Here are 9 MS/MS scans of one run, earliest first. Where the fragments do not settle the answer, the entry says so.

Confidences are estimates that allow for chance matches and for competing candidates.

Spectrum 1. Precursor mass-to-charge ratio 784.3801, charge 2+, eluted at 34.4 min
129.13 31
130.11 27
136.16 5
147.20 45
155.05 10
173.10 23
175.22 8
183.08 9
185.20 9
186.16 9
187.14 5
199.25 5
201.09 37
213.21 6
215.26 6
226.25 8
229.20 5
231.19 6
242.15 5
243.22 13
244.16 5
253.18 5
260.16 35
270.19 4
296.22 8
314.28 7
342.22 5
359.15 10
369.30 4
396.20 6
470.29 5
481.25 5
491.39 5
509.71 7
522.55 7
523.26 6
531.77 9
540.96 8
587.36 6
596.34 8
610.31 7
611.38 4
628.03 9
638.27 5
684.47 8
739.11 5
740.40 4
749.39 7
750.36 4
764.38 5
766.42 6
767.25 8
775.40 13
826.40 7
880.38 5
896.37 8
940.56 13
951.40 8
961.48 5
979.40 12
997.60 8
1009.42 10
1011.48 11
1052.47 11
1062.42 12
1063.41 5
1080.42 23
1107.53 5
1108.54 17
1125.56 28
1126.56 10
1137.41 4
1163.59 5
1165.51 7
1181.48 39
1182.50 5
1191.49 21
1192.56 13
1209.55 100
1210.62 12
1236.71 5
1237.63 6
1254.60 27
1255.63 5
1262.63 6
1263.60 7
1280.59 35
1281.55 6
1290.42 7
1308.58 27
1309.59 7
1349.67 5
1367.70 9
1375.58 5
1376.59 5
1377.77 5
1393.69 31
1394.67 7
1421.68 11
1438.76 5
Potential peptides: no reliable match

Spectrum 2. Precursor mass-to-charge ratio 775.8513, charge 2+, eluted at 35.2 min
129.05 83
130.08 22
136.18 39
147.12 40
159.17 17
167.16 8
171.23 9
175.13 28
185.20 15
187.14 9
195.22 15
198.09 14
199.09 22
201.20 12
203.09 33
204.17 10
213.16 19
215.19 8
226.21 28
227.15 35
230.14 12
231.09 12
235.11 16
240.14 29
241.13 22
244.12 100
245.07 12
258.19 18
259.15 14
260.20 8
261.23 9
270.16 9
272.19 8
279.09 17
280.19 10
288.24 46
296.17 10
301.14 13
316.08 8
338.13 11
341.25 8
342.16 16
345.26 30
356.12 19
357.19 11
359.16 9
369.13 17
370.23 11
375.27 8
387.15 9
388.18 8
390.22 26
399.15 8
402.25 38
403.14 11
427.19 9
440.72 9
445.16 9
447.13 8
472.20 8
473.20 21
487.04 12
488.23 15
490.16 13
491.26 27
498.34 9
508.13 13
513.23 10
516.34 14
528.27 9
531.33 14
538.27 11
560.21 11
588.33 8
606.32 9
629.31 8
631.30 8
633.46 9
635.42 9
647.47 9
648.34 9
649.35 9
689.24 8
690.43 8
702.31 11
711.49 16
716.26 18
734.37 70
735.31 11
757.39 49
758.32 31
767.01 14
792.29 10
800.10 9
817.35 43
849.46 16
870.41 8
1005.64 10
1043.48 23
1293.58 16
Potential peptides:
- KEEEWDPEYTPK (0.99)
Monoisotopic mass: 1549.6937 Da; Intensity explained: 42%; Cleavages seen: 9 of 11; From protein: Bcl-2-associated transcription factor 1 (BCLAF1, Q9NYF8); Location: 831-842; Taxon: Homo sapiens
Assigned peaks:
  129.05 y1-H2O
  136.18 immonium Y
  147.12 y1
  159.17 immonium W
  226.21 y2-H2O
  227.15 y2-NH3
  230.14 a2
  240.14 b2-H2O
  244.12 y2
  258.19 b2
  345.26 y3
  359.16 a3
  369.13 b3-H2O
  387.15 b3
  488.23 a4
  491.26 y4-NH3
  516.34 b4
  647.47 y10²⁺
  702.31 b5
  734.37 y6
  735.31 y6 isotope
  767.01 prec-H2O²⁺
  817.35 b6
  849.46 y7
  1043.48 b8
  1293.58 y10

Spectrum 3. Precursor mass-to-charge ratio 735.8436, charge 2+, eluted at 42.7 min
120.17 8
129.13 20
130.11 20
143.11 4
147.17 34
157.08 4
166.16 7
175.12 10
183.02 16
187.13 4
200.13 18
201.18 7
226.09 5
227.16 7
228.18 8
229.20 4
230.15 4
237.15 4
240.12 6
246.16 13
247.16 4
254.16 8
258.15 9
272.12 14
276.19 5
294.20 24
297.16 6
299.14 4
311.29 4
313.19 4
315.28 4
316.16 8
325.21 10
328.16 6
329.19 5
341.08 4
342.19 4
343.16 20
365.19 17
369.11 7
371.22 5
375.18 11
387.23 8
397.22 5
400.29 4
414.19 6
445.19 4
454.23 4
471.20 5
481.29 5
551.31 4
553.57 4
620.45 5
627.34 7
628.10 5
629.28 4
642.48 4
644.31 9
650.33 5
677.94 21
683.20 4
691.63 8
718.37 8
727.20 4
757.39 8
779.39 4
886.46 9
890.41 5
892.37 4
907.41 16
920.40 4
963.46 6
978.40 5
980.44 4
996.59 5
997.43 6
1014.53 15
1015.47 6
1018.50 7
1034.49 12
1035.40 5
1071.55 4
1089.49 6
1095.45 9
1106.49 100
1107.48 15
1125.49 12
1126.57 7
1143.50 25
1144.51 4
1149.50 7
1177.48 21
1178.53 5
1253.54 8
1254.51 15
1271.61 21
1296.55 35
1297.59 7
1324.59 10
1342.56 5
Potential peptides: no confident match

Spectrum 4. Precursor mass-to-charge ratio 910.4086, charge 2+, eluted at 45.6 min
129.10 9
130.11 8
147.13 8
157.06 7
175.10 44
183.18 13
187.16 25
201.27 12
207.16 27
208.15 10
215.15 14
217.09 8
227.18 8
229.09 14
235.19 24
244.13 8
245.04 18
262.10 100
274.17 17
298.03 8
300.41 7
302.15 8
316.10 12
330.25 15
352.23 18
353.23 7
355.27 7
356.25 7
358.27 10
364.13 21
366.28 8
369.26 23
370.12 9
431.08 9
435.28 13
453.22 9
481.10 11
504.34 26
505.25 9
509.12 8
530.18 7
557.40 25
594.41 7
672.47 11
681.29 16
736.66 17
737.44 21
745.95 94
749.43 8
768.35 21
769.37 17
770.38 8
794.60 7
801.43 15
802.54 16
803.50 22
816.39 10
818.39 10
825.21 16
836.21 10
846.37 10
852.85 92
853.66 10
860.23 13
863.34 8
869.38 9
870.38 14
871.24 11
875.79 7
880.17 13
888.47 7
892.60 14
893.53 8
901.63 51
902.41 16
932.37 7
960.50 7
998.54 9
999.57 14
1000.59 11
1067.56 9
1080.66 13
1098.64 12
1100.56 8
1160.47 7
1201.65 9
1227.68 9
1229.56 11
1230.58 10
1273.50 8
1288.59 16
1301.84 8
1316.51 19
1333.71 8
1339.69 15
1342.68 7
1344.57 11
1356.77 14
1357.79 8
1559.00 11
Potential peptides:
- DVDEAYMNKVELESR and a sodium ion in place of a proton (+21.982 Da), position not fixed by the fragments (0.90)
From protein: Keratin, type II cytoskeletal 8 (KRT8, P05787); Location: 199-213; Taxon: Homo sapiens
Assigned peaks:
  157.06 y1-H2O
  175.10 y1
  187.16 a2
  215.15 b2
  244.13 y2-H2O
  262.10 y2
  352.23 b3
  453.22 a4
  481.10 b4
  504.34 y4
  505.25 y4 isotope
  594.41 b10²⁺
  803.50 y13²⁺
  846.37 b7
  852.85 y14²⁺
  901.63 prec-H2O²⁺
  932.37 a8
  960.50 b8
  1316.51 b11
  1339.69 y11

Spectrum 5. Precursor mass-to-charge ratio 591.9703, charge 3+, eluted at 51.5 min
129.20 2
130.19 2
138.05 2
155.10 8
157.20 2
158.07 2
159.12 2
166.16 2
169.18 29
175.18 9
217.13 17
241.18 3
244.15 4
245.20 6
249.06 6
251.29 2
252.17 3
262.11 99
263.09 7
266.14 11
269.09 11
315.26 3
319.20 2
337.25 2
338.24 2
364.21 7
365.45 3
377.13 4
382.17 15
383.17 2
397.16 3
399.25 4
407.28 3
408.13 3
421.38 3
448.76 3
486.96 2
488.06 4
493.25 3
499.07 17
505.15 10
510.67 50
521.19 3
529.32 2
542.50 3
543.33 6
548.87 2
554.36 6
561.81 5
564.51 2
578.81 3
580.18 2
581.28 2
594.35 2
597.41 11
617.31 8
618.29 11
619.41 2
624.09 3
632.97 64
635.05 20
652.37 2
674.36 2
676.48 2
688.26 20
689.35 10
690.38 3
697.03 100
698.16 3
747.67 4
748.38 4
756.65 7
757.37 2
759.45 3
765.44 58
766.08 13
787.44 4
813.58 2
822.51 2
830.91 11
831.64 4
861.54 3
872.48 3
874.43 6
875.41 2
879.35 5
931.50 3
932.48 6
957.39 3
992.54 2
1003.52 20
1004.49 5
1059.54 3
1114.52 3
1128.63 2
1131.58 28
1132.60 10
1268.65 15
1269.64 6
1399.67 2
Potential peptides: no peptide assigned

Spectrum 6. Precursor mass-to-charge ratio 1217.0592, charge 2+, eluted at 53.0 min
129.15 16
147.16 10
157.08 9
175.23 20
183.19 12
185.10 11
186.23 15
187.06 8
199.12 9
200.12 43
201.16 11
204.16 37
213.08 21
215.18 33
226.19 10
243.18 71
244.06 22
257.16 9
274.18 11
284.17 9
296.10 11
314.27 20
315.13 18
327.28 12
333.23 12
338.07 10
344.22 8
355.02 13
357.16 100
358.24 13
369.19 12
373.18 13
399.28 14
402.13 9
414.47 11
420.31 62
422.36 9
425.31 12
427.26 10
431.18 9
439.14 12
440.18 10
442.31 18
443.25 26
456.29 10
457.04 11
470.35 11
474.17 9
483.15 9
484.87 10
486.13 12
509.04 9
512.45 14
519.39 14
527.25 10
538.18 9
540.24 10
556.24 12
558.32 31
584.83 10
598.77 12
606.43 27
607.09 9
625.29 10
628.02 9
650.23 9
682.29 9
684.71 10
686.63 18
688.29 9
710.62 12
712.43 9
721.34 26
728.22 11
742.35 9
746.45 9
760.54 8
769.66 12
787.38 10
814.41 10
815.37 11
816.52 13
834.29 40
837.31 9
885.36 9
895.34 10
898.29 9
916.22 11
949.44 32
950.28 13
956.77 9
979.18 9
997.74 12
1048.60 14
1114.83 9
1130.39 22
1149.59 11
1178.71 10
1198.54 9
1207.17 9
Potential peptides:
- LENLPDTEDQETVDIN(deam)SVSEGK (0.98)
Monoisotopic mass: 2432.1078 Da; Intensity explained: 38%; Cleavages seen: 15 of 21; From protein: STE20-like serine/threonine-protein kinase (SLK, Q9H2G2); Location: 430-451; Taxon: Homo sapiens
Assigned peaks:
  129.15 y1-H2O
  147.16 y1
  204.16 y2
  215.18 a2
  243.18 b2
  333.23 y3
  357.16 b3
  358.24 b3 isotope
  420.31 y4
  442.31 a4
  470.35 b4
  519.39 y5
  606.43 y6
  682.29 b6
  721.34 y7
  834.29 y8
  895.34 b8-NH3
  949.44 y9
  950.28 y9 isotope
  1048.60 y10
  1149.59 y11

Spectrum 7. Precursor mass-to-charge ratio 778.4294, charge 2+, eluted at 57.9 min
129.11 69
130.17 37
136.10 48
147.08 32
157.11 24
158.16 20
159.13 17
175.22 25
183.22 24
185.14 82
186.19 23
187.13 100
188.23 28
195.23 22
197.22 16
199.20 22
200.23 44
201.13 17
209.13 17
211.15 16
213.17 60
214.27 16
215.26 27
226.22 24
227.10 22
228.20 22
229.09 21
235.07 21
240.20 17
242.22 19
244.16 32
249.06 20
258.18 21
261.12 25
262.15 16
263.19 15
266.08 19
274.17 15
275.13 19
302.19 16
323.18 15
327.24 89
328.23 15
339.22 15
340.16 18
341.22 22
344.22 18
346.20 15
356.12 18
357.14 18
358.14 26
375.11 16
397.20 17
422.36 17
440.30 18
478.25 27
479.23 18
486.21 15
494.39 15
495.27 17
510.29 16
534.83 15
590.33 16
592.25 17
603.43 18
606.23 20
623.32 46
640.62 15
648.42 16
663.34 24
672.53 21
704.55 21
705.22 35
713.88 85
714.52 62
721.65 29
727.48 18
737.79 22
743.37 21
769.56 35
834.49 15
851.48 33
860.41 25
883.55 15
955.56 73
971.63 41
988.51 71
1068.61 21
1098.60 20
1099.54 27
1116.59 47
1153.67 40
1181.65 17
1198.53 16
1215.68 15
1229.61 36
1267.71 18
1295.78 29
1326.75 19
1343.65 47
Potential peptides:
- LVNLQHLDLLNNK with a sodium ion in place of a proton (+21.982 Da); the site is not settled (0.90)
From protein: Leucine-rich repeat-containing protein 59 (LRRC59, Q96AG4); Location: 84-96; Taxon: Homo sapiens
Assigned peaks:
  129.11 y1-H2O
  147.08 y1
  185.14 a2
  195.23 b2-H2O
  213.17 b2
  244.16 y2-NH3
  261.12 y2
  327.24 b3
  358.14 y3-NH3
  375.11 y3
  422.36 b4-H2O
  440.30 b4
  672.53 y11²⁺
  769.56 prec-H2O²⁺
  834.49 y7-NH3
  851.48 y7
  955.56 b8
  988.51 y8
  1068.61 b9
  1098.60 y9-H2O
  1099.54 y9-NH3
  1116.59 y9
  1181.65 b10
  1229.61 y10
  1295.78 b11
  1343.65 y11

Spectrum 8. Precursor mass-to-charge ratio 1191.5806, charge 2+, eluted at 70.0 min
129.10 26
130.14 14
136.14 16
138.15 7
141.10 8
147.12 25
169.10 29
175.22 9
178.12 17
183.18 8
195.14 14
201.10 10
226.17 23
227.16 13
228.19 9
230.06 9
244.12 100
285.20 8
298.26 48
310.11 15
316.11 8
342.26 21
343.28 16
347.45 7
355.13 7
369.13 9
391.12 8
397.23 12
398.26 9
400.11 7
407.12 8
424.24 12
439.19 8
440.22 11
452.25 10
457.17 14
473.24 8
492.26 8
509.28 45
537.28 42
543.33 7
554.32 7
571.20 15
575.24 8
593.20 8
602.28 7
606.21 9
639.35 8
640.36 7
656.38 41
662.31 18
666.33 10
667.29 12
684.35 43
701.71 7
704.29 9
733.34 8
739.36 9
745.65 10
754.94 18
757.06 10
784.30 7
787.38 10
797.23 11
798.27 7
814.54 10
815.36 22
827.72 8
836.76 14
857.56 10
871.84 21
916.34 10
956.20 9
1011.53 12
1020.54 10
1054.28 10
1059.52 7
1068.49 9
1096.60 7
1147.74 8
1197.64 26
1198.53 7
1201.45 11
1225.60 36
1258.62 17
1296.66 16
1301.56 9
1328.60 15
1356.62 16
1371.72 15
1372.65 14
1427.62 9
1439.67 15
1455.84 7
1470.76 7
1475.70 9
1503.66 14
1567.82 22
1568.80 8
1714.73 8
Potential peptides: unknown

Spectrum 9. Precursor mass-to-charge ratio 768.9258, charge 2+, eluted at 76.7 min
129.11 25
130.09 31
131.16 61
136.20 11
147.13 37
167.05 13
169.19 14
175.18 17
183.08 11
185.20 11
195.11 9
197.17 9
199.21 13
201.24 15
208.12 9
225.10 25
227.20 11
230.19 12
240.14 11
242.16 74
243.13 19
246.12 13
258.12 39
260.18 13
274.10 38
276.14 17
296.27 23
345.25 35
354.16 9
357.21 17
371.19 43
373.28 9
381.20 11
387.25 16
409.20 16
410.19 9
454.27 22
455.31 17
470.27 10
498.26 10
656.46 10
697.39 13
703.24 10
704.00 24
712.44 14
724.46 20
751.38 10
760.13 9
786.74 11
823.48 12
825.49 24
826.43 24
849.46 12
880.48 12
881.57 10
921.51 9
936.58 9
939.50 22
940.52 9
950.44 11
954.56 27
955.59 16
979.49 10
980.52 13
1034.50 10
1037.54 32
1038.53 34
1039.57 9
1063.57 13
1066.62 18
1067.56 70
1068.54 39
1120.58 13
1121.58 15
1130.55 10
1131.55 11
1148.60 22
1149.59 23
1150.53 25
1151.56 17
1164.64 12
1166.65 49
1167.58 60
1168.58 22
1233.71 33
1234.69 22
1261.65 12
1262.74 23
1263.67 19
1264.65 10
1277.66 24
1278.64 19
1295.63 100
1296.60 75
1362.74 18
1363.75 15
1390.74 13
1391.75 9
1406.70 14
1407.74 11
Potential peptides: not identified

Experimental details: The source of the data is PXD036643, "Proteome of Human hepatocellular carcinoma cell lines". Taxon: Homo sapiens. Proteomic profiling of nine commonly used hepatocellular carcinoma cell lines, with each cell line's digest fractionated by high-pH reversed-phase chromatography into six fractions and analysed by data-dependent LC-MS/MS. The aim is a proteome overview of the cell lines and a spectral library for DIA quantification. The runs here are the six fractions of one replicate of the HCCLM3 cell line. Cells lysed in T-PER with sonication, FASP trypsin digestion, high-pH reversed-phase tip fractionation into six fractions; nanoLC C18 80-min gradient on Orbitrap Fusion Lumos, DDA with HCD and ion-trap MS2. Conditions of this sample: run type: fraction series; strain: HCCLM3; material: cultured cells; health: hepatocellular carcinoma; medium: DMEM with 10% fetal bovine serum; extract: whole-cell lysate tryptic peptides, high-pH reversed-phase fractionated; fraction: 1. Digestion of the proteins employed trypsin. Ions fragmented via HCD. Fragment m/z values are accurate only to about 0.5.